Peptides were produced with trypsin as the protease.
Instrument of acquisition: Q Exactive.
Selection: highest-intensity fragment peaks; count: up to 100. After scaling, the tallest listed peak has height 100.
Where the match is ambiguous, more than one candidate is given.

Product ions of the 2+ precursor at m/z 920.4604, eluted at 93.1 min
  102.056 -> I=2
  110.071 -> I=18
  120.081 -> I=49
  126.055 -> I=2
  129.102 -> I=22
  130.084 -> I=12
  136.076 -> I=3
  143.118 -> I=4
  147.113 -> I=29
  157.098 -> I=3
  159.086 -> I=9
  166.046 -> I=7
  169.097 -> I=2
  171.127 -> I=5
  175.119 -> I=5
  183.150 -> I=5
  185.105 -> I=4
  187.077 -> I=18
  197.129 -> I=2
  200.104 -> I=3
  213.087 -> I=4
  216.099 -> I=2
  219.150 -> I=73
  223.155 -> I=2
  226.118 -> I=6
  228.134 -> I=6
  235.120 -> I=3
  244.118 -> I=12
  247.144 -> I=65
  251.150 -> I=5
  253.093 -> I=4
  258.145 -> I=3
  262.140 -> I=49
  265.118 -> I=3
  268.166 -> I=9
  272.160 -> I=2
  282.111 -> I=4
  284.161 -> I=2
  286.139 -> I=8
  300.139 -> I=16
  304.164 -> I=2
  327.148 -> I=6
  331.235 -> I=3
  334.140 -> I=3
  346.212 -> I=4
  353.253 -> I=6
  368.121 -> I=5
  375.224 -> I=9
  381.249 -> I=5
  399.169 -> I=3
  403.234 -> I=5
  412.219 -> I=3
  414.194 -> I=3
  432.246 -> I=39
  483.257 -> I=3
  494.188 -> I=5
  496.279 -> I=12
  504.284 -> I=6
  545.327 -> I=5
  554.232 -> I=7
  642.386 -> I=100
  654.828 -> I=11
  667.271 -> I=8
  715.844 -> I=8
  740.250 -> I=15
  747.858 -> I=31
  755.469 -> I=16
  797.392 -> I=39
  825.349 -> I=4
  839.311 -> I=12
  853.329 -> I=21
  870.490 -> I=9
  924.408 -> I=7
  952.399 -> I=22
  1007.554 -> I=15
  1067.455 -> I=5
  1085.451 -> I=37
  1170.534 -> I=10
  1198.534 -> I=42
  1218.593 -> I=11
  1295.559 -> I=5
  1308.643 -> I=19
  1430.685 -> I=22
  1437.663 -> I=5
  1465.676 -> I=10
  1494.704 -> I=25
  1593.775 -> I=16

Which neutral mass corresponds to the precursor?
(m/z − 1.00728) × 2 = 1838.906 Da.

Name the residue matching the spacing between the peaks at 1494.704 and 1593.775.
They sit 99.071 apart, and that matches valine (V) (residue mass 99.068).

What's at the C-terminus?
Lysine, symbol K.

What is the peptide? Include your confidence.
FVVGEGEDHDIPIGIDK
Confidence: 99%

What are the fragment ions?
* 102.056 = imm. E
* 110.071 = imm. H
* 120.081 = imm. F
* 129.102 = y1-H2O
* 130.084 = y1-NH3
* 147.113 = y1
* 157.098 = VG internal
* 219.150 = a2
* 247.144 = b2
* 253.093 = DH internal
* 262.140 = y2
* 268.166 = PIG internal
* 286.139 = VGE internal
* 346.212 = b3
* 368.121 = DHD internal
* 375.224 = y3
* 381.249 = IPIG internal
* 403.234 = b4
* 432.246 = y4
* 496.279 = PIGID internal
* 504.284 = y9++
* 545.327 = y5
* 642.386 = y6
* 654.828 = y12++
* 747.858 = y14++
* 755.469 = y7
* 797.392 = y15++
* 870.490 = y8
* 1007.554 = y9
* 1067.455 = b10-H2O
* 1085.451 = b10
* 1198.534 = b11
* 1308.643 = y12
* 1437.663 = y13
* 1465.676 = b14
* 1494.704 = y14
* 1593.775 = y15

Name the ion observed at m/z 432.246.
The m/z 432.246 peak is y4, meaning the last 4 residues (GIDK), charge 1+.

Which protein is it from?
peptidylprolyl isomerase (FKBP5, A0A8V1AE18), residues 229 to 245 (shared; other genes: 2).

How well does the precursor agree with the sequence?
Since the calculated m/z is 920.4598, the error works out to +0.7 ppm.

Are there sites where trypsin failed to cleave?
No site was missed.